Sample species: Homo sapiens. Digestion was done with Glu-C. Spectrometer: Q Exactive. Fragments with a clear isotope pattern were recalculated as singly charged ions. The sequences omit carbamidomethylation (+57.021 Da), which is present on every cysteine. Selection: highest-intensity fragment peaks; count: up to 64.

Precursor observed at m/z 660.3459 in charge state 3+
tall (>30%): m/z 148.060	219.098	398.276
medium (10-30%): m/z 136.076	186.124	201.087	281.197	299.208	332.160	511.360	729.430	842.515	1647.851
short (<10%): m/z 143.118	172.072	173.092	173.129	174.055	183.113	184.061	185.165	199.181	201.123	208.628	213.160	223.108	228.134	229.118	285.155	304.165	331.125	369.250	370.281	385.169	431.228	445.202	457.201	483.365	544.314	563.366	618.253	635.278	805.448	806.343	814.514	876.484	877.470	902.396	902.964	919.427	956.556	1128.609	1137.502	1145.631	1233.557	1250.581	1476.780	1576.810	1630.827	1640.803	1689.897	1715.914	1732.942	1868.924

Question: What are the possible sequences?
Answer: {"GKLVIW[+31.9898]INGDKGYNGLAE": 0.90}

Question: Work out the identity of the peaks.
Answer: 148.060 -> y1; 219.098 -> y2; 398.276 -> b4; 186.124 -> b2; 511.360 -> b5; 281.197 -> b3-H2O; 299.208 -> b3; 729.430 -> b6; 1647.851 -> b15; 136.076 -> imm(Y); 842.515 -> b7; 332.160 -> int IW[+31.9898]; 201.087 -> y2-H2O; 370.281 -> a4; 1630.827 -> b15-NH3; 213.160 -> int LV; 1128.609 -> b10; 185.165 -> int LV-CO; 304.165 -> int IW[+31.9898]-CO; 483.365 -> a5; 431.228 -> int VIW[+31.9898]; 1476.780 -> b13; 544.314 -> int LVIW[+31.9898]; 172.072 -> int NG; 285.155 -> int ING; 228.134 -> int IN; 814.514 -> a7; 956.556 -> b8

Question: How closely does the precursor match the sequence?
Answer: Since the calculated m/z is 660.3459, the error works out to -0.1 ppm.

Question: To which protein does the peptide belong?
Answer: Maltose/maltodextrin-binding periplasmic protein (malE, P0AEX9, Escherichia coli), residues 31 to 48.

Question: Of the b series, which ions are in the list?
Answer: b2, b3, b4, b5, b6, b7, b8, b10, b13 and b15.

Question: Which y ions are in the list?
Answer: y1 and y2.